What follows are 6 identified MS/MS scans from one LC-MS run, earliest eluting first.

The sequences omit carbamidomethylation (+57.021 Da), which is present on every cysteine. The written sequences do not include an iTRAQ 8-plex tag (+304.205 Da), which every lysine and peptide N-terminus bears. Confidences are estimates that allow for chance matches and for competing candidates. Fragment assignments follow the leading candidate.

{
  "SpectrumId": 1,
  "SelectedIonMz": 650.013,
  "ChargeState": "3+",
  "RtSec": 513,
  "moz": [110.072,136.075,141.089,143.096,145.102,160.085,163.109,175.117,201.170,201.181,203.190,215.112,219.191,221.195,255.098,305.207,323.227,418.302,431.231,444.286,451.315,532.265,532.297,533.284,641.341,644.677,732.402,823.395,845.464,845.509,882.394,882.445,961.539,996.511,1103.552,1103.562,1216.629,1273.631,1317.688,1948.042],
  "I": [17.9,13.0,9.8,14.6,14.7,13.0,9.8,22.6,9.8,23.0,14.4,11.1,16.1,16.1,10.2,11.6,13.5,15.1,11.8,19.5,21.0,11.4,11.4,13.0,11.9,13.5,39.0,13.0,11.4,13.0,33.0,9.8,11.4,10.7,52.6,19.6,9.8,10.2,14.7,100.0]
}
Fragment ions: 175.117 = y1; 431.231 = y4; 732.402 = y7; 1103.562 = b7; 1216.629 = b8; 1317.688 = b9; 215.112 = y2-NH3
Rank 1: RPMGNQDITVTAQGR [90%]

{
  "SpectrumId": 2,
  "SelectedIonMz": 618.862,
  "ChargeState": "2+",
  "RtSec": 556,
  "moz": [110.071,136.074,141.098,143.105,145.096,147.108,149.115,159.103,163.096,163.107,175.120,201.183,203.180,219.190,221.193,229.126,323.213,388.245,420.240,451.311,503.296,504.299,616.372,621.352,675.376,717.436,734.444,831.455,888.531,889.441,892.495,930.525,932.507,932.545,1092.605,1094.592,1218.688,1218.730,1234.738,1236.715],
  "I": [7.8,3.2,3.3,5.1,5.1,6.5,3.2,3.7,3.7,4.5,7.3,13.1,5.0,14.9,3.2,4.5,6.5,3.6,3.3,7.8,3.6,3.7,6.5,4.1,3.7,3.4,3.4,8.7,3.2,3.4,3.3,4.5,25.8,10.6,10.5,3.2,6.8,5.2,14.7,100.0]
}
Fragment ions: 175.120 = y1; 503.296 = y5; 616.372 = y6; 717.436 = y7; 831.455 = y8; 621.352 = b3; 734.444 = b4; 892.495 = b6; 229.126 = y2-NH3
Rank 1: TNTISAVAR [90%]

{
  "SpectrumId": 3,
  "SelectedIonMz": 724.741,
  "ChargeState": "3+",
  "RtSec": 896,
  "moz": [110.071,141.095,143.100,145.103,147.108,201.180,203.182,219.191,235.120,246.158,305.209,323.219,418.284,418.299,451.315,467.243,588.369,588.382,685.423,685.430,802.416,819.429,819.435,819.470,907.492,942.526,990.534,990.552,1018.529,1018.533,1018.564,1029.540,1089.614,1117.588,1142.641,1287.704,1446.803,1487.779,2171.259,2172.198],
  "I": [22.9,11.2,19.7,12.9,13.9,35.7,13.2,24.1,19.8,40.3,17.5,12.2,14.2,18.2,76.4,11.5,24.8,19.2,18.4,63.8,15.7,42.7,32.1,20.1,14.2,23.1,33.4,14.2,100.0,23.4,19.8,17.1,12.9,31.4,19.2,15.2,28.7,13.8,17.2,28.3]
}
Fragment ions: 451.315 = y1; 588.369 = y2; 685.430 = y3; 942.526 = y6; 819.435 = b4; 1018.533 = b6; 1117.588 = b7; 1287.704 = b9; 1487.779 = b11; 819.429 = y12-NH3 2+; 802.416 = b4-NH3; 990.534 = a6; 2172.198 = prec; 110.071 = immonium H; 305.209 = intact tag
Rank 1: RGWDAQVLGEAPHK [99%]

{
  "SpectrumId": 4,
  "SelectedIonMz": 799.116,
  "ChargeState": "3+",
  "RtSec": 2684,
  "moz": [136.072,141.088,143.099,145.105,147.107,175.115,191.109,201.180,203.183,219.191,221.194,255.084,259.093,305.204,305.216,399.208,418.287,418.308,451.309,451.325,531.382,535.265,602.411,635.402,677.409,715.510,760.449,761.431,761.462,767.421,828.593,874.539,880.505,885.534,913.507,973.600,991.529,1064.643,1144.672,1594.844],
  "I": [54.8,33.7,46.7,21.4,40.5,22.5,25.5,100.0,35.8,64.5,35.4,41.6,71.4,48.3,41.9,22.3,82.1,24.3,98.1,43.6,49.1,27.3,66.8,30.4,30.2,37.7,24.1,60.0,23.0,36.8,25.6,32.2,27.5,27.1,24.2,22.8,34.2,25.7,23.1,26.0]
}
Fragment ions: 451.325 = y1; 635.402 = y3; 991.529 = y7; 761.431 = b5; 874.539 = b6; 973.600 = b7
Rank 1: SNLAALVFANVPSGDPSK [90%]

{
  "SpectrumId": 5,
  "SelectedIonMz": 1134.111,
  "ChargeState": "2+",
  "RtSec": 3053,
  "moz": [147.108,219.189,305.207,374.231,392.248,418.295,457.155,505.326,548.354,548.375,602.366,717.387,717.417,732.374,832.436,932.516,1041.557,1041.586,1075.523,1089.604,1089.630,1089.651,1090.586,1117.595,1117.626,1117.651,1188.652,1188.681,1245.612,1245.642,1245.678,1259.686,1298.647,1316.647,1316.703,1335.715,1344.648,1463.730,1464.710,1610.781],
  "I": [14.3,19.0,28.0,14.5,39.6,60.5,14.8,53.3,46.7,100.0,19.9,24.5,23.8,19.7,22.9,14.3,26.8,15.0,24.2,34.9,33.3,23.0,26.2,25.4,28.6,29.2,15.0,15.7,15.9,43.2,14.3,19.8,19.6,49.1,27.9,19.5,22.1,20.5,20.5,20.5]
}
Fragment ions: 602.366 = y5; 1041.557 = y9; 1188.652 = y10; 1335.715 = y11; 418.295 = b1; 505.326 = b2; 932.516 = b6
Rank 1: LSPGLCFFPENVVSQIR [90%]

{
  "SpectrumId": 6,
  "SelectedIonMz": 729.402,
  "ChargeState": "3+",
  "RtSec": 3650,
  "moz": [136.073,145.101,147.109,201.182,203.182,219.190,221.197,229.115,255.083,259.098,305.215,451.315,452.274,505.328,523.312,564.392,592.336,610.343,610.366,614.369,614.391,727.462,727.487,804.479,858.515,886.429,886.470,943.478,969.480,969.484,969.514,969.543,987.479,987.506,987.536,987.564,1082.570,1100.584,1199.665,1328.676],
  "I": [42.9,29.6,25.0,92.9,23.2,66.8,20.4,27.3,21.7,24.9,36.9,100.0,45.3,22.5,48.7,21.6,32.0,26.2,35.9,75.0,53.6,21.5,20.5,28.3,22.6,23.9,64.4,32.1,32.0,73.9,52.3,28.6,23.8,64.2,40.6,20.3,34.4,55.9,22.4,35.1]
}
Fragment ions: 451.315 = y1; 614.391 = y2; 727.462 = y3; 858.515 = y4; 987.536 = y5; 452.274 = b1; 523.312 = b2; 610.343 = b3; 886.470 = b5; 987.506 = b6; 1100.584 = b7; 1199.665 = b8; 1328.676 = b9; 969.543 = y5-H2O; 592.336 = b3-H2O; 969.484 = b6-H2O; 1082.570 = b7-H2O; 229.115 = int. VE; 136.073 = immonium Y
Rank 1: FASFETIVEMIYK [99%]

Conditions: The origin of the sample is Arachis hypogaea. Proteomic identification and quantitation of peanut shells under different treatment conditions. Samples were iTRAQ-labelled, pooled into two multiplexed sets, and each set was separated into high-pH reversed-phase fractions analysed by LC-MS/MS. The sample: run type: fraction series; material: shell; extract: high-pH reversed-phase peptide fraction; itraq channels: mixed treatment conditions. Cleaved with trypsin. Spectra from TripleTOF 5600.